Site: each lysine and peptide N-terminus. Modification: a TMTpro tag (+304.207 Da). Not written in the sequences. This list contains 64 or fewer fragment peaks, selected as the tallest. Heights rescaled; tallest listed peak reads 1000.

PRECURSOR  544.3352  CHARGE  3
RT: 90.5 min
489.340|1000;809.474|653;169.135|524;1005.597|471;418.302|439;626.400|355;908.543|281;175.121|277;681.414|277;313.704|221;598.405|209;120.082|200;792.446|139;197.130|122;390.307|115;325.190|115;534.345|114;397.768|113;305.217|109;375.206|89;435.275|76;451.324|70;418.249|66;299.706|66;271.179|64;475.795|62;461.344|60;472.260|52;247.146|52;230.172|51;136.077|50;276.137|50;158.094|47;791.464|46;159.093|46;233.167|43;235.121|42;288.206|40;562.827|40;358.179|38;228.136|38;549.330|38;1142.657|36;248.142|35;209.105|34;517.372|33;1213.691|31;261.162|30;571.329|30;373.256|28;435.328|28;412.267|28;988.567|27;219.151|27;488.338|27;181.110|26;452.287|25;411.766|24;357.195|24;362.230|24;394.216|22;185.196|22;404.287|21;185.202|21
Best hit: LAHPVQFVFLR, almost certain
Precursor mass error: +9.7 ppm | Intensity explained: 90% | From protein: GDP-Man:Man(3)GlcNAc(2)-PP-Dol alpha-1,2-mannosyltransferase (Alg11, Q3TZM9)
Ions assigned: 489.340 -> b2; 809.474 -> y6; 169.135 -> PV-CO internal; 1005.597 -> y8; 418.302 -> b1; 626.400 -> b3; 908.543 -> y7; 175.121 -> y1; 681.414 -> y5; 313.704 -> b3++; 598.405 -> a3; 120.082 -> immonium F; 792.446 -> y6-NH3; 197.130 -> PV internal; 390.307 -> a1; 325.190 -> PVQ internal; 534.345 -> y4; 305.217 -> intact tag; 375.206 -> VQF internal; 435.275 -> y3; 418.249 -> y3-NH3; 271.179 -> y2-NH3; 475.795 -> b6++; 461.344 -> a2; 472.260 -> PVQF internal; 247.146 -> FV internal; 276.137 -> QF internal; 158.094 -> y1-NH3; 233.167 -> FL-CO internal; 235.121 -> HP internal; 288.206 -> y2; 228.136 -> VQ internal; 549.330 -> b7++; 1142.657 -> y9; 248.142 -> QF-CO internal; 209.105 -> AH internal; 1213.691 -> y10; 261.162 -> FL internal; 571.329 -> PVQFV internal; 988.567 -> y8-NH3; 219.151 -> FV-CO internal; 181.110 -> AH-CO internal; 411.766 -> b5++; 362.230 -> b4++; 394.216 -> FVF internal

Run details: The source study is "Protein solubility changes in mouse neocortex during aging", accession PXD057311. Species of origin: Mus musculus. The sample: run type: fraction series; material: neocortex; fraction: basic pH fraction 42. enzyme=trypsin. Instrument: Orbitrap Exploris 480, HCD.